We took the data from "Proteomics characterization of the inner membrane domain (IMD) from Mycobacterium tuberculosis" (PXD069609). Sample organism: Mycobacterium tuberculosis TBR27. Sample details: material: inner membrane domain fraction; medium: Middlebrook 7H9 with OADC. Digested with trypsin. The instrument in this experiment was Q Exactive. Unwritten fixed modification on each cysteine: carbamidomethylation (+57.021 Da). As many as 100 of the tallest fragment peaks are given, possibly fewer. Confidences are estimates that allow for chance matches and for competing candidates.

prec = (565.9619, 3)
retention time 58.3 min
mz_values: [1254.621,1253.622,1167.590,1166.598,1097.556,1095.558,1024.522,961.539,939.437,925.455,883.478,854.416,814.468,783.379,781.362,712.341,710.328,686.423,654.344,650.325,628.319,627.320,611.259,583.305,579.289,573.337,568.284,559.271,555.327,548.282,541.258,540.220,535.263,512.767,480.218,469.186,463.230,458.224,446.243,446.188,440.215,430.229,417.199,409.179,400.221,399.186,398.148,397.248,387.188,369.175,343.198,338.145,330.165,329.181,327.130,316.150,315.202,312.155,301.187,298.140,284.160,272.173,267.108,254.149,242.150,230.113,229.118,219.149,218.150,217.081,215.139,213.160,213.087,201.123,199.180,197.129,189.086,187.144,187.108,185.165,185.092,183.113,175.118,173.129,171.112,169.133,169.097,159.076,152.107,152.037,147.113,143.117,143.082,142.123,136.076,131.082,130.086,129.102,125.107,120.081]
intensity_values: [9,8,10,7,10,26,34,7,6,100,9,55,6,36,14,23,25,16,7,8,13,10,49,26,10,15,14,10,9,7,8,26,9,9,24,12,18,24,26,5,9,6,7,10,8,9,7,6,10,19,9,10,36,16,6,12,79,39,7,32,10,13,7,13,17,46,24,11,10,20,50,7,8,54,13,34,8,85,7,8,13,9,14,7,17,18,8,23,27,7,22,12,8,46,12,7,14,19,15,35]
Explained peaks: 925.455 -> y9+; 187.144 -> a2+; 315.202 -> y3+; 854.416 -> y8+; 201.123 -> y2-NH3+; 215.139 -> b2+; 230.113 -> internal SAA; 312.155 -> b3-H2O+; 783.379 -> y7+; 330.165 -> b3+; 197.129 -> b2-H2O+; 1024.522 -> y10+; 298.140 -> internal DLS-H2O; 1095.558 -> y11+; 446.243 -> y4+; 583.305 -> y5+; 229.118 -> internal DL; 712.341 -> y6+; 159.076 -> internal SA; 147.113 -> y1+; 217.081 -> internal TD; 129.102 -> y1-H2O+; 463.230 -> y9++; 171.112 -> internal AV; 242.150 -> internal AAV; 329.181 -> internal SAAV; 130.086 -> y1-NH3+; 469.186 -> internal AEHM; 143.117 -> internal AV-CO; 316.150 -> internal DLS; 218.150 -> y2+; 387.188 -> internal DLSA; 409.179 -> internal AAEH; 338.145 -> internal AEH; 627.320 -> y13++; 512.767 -> y10++; 1254.621 -> y13+ 13C; 343.198 -> internal LSAA; 169.097 -> internal PA; 189.086 -> internal TD-CO; 1253.622 -> y13+; 143.082 -> internal AA; 267.108 -> internal EH; 548.282 -> y11++; 398.148 -> internal EHM; 654.344 -> b7-H2O+; 131.082 -> internal SA-CO; 417.199 -> internal TDLS; 1166.598 -> y12+
Suggested sequence: LTDLSAAVAAAEHMPAK (99%)
Chemical formula: C73H122N20O24S
Calculated mass: 1694.8662 Da
Error: -1.3 ppm
Bonds covered: 15 of 16
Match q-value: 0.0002
Order taken from the database: L1-T2